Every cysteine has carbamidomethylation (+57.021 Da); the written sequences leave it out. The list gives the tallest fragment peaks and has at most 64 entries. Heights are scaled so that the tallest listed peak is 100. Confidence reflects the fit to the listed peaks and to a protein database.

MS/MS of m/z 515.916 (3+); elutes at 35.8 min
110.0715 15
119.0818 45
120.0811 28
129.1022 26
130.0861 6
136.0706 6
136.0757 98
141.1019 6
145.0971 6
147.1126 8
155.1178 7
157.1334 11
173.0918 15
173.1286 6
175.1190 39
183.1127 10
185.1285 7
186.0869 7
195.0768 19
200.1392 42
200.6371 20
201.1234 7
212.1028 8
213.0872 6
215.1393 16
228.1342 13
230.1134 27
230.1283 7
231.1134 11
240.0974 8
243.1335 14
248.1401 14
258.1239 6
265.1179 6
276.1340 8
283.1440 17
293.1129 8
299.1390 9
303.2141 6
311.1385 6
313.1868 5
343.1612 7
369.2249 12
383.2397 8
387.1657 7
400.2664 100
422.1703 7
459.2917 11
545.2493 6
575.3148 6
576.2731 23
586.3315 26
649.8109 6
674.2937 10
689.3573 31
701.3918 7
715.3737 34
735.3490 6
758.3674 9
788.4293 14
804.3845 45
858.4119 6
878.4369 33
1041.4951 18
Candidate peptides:
  TQQFYYEADPKR	secure
Mods: none; Elemental formula: C70H100N18O22; Intensity explained: 49%; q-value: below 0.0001; Source protein: Alpha-1,4 glucan phosphorylase (pygl, A0A8C4IMS3); Position in protein: 110-121; Precursor neutral mass: 1544.726 Da; Stretches of unproven order: T1-Q2, Q3-F4, A8-D9
Assignments:
120.08 imm F
136.08 imm Y
175.12 y(1)
200.64 y(3)^2
212.10 b(2)-18
213.09 b(2)-17
230.11 b(2)
248.14 internal-QF-28
265.12 internal-YE-28
276.13 internal-QF
283.14 internal-FY-28
293.11 internal-YE
303.21 y(2)
311.14 internal-FY
383.24 y(3)-17
400.27 y(3)
586.33 y(5)
649.81 y(10)-18^2
715.37 y(6)
878.44 y(7)
1041.50 y(8)

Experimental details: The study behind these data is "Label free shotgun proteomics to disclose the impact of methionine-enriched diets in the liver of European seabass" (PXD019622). Organism: Dicentrarchus labrax. Conditions of this sample: material: liver; time: 85 days of feeding. The protease used was trypsin. Acquisition instrument: Q Exactive.